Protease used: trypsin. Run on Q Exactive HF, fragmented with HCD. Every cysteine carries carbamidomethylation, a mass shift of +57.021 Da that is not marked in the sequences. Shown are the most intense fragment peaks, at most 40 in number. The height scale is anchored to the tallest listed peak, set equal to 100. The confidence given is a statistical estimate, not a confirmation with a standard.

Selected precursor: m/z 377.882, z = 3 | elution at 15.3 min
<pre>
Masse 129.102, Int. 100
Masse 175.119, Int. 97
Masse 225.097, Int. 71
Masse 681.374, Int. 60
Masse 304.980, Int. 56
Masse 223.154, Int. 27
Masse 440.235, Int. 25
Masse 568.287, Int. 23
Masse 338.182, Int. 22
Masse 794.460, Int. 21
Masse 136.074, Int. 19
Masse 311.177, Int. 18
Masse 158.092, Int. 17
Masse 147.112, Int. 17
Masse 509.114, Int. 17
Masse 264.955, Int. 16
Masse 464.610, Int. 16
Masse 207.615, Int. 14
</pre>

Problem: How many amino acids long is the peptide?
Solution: Peptide length = 9 residues.

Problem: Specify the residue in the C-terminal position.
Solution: Residue: arginine (R).

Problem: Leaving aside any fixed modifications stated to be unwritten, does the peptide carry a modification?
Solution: Negative.

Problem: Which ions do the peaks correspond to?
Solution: y1 = 175.12, internal SH = 225.10, y5 = 681.37, y3 = 440.24, y4 = 568.29, b3 = 338.18, y6 = 794.46, y7 3+ = 311.18, y1-NH3 = 158.09

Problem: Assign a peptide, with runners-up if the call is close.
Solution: LSHLIQHQR - confident, 99%